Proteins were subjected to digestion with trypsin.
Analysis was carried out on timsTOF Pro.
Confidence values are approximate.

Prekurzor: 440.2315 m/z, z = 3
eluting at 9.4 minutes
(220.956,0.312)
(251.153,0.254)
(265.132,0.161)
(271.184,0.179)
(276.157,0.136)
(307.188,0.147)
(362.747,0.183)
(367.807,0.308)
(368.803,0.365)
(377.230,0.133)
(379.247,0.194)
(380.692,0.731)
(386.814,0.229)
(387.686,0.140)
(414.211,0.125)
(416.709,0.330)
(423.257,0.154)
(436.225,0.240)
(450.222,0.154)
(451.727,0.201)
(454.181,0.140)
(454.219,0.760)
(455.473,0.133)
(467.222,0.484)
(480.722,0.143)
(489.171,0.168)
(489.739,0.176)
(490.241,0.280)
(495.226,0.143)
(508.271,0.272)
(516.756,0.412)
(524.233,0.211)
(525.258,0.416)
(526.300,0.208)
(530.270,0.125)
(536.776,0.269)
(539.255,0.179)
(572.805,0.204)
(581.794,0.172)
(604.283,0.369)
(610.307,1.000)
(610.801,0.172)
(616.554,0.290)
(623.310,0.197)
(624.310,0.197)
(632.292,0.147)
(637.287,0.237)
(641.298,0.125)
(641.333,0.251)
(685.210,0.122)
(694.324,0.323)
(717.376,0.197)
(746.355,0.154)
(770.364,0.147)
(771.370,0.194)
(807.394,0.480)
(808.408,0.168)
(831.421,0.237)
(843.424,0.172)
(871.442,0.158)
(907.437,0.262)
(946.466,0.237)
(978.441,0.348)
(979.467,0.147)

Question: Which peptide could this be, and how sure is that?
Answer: VGLAAHEDIHKE (99%)

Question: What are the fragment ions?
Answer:
  276.157 y2
  379.247 int IHK
  454.219 y7++
  480.722 y8-H2O++
  489.739 y8++
  495.226 int HEDI
  525.258 y9++
  526.300 y4
  581.794 y10++
  610.307 y11++
  623.310 y5-H2O
  624.310 y5-NH3
  641.333 y5
  770.364 y6
  907.437 y7

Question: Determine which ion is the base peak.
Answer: Ion y11++ is the peak at m/z 610.307: the last 11 residues (GLAAHEDIHKE), charge 2+.

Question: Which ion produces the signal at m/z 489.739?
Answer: The annotation at m/z 489.739 is y8++, which stands for the last 8 residues (AHEDIHKE), charge 2+.

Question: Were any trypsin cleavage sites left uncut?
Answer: Uncut after K11; total 1.

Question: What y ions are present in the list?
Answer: y2, y4, y5, y6, y7, y8, y9, y10 and y11.